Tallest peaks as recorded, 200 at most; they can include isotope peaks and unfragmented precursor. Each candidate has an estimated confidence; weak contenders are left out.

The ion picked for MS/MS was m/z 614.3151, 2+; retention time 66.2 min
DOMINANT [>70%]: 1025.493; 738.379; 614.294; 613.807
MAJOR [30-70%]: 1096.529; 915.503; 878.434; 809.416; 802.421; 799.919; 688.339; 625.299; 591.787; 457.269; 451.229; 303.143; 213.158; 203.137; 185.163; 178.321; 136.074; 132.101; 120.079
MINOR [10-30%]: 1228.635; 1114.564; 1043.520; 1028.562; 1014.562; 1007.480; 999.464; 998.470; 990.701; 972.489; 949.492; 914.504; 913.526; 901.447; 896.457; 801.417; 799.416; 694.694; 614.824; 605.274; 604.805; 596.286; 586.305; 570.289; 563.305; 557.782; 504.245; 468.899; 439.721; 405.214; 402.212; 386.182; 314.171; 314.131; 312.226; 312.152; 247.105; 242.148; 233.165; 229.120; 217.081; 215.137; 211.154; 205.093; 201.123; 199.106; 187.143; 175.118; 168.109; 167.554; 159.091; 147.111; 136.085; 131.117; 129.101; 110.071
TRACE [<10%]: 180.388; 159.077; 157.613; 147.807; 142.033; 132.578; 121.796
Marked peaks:
- 120.079: F immonium
- 132.101: y1
- 136.074: Y immonium
- 203.137: y2
- 314.171: y3-H2O
- 405.214: b7++
- 439.721: b8-H2O++
- 504.245: b9-H2O++
- 625.299: b5
- 738.379: b6
- 809.416: b7
- 878.434: b8-H2O
- 896.457: b8
- 1007.480: b9-H2O
- 1025.493: b9
- 1096.529: b10
Plausible peptides:
- KYDAFLASEAL, probability 0.99
PTMs: none | Elemental formula: C57H86N12O18 | Mass error: -2.2 ppm | Intensity explained: 29% | Backbone bonds with an ion: 6 of 10 | Stretches of unproven order: K1-F5

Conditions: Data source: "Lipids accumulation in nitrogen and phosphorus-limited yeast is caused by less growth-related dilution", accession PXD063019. Species in the dataset: Yarrowia lipolytica and Rhodotorula toruloides. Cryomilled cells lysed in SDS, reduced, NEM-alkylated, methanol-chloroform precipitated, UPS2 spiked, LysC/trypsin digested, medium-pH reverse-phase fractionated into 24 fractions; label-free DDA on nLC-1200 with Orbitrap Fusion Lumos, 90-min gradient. Conditions of this sample: strain: IFO0880; material: cells; method: label-free data-dependent acquisition, Orbitrap Fusion Lumos. The sample was digested using trypsin. Fragment ions were generated by HCD.